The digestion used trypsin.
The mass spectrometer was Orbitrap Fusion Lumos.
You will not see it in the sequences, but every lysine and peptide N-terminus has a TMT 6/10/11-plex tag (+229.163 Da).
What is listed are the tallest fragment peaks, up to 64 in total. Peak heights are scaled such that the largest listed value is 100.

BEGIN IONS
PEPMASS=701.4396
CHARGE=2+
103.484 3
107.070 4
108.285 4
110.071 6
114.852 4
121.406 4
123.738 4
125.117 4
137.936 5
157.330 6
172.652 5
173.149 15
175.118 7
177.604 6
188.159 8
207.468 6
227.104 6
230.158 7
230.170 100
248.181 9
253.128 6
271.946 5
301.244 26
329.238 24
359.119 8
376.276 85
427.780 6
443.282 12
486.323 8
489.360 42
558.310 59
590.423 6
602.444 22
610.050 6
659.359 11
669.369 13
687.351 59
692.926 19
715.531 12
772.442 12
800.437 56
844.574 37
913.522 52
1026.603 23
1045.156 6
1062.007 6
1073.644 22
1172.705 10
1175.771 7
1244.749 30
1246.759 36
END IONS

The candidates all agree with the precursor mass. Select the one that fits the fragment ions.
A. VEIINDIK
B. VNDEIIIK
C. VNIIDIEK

Answer: B

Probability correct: 0.99
Peak labels: y(1) at 376.276, y(2) at 489.360, y(3) at 602.444, y(4) at 715.531, y(5) at 844.574, y(7) at 1073.644, b(1) at 329.238, b(2) at 443.282, b(3) at 558.310, b(4) at 687.351, b(5) at 800.437, b(6) at 913.522, b(7) at 1026.603, a(1) at 301.244, a(4) at 659.359, a(5) at 772.442, precursor-NH3++ at 692.926, internal NDE at 359.119, tag ion at 230.170